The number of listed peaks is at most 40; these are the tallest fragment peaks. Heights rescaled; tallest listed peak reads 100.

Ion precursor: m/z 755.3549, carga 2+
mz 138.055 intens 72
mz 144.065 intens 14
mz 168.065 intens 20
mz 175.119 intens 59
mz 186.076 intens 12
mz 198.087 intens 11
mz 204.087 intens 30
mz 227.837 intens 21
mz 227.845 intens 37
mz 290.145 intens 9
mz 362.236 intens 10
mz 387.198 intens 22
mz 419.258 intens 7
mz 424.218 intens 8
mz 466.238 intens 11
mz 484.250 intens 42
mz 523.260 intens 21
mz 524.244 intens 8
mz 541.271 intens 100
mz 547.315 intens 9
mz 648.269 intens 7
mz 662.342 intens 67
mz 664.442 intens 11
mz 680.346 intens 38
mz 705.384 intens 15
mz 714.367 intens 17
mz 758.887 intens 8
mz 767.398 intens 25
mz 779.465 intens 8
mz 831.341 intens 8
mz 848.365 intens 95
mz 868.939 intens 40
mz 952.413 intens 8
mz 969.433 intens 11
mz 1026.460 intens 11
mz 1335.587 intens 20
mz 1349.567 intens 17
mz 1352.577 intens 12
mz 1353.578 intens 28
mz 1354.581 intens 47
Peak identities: y1 = 175.119; y2 = 290.145; b1 = 362.236; y3 = 387.198; b2 = 419.258; y4-H2O = 466.238; y4 = 484.250; y5-H2O = 523.260; y5-NH3 = 524.244; y5 = 541.271; b3 = 547.315; b4 = 662.342; y6-NH3 = 680.346; y7-NH3 = 831.341; y7 = 848.365; b6-NH3 = 952.413; b6 = 969.433; b7 = 1026.460; b10 = 1335.587
Possible peptides: {"[+304.2071]-GGQDC[+47.9847]RGPPDR": "highly likely"}
Intensity explained: 55%
Bond coverage: 9 of 10
Source protein: pre-mRNA 3' end processing protein WDR33 (WDR33, Q9C0J8)
Protein positions: 992-1002
Precursor neutral mass: 1508.695 Da
Order not shown by the fragments: C5-R6

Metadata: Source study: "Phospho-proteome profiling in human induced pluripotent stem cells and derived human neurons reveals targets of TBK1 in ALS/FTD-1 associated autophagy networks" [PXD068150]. The sample was taken from Homo sapiens. Conditions of this sample: method: TMTpro 18-plex, Orbitrap HCD MS2. The proteins had been digested by trypsin. Fragmented by HCD.